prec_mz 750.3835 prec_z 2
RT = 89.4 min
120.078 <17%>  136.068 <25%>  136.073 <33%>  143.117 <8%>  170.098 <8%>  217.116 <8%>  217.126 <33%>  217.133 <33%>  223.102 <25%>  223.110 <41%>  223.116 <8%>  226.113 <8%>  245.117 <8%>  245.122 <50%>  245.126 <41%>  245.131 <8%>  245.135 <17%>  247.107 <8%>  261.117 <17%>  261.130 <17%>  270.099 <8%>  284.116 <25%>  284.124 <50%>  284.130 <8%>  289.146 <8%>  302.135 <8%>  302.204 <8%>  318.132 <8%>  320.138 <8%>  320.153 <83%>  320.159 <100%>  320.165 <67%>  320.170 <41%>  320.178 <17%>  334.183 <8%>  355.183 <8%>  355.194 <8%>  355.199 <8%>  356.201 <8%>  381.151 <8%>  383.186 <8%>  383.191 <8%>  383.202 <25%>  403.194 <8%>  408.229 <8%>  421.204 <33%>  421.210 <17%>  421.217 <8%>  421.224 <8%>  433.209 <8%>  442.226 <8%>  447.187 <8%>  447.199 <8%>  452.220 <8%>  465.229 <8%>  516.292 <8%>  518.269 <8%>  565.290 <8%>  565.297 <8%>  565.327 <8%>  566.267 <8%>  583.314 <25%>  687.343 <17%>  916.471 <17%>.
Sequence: AVYPADVSIYTPFG (0.65)
Marked peaks: 136.073 is imm. Y | 143.117 is a2+ | 223.110 is y2+ | 284.124 is PAD internal | 302.135 is DVS internal | 320.159 is y3+ | 334.183 is b3+ | 383.191 is PADV internal | 403.194 is y4-H2O+ | 421.210 is y4+ | 447.187 is YPAD internal | 566.267 is y5-H2O+ | 583.314 is PADVSI internal | 916.471 is b9+

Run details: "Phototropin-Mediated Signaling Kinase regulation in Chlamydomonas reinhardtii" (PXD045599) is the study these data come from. Organism: Chlamydomonas reinhardtii. Cell lysis, methanol-chloroform precipitation, trypsin digestion, C18 cleanup, Fe-IMAC phosphopeptide enrichment, nanoUPLC C18 separation, TripleTOF 5600, label-free. Proteins were cut into peptides with trypsin. Analysis was carried out on TripleTOF 5600.